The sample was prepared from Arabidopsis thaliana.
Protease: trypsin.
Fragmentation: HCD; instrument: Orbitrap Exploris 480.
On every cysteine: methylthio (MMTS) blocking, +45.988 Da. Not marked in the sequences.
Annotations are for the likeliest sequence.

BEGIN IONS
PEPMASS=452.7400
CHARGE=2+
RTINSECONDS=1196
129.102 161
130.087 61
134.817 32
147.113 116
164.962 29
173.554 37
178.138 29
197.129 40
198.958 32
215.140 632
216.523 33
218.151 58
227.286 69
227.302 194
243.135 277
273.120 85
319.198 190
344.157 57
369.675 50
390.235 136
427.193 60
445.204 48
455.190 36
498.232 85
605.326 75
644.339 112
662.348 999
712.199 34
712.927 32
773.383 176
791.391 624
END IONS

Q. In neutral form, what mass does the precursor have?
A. 903.465 Da = 2 × (m/z − 1.00728).

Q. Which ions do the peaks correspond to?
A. 147.113 y1+ +K; 218.151 y2+ +A; 319.198 y3+ +T; 390.235 y4+ +A; 605.326 y6+ +SQ; 662.348 y7+ +G; 791.391 y8+ +E; 243.135 b2+ +IE; 129.102 y1-H2O+; 130.087 y1-NH3+; 644.339 y7-H2O+; 773.383 y8-H2O+; 215.140 a2+; 273.120 int GSQ; 344.157 int GSQA

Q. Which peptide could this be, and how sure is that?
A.
1. IEGSQATAK | very high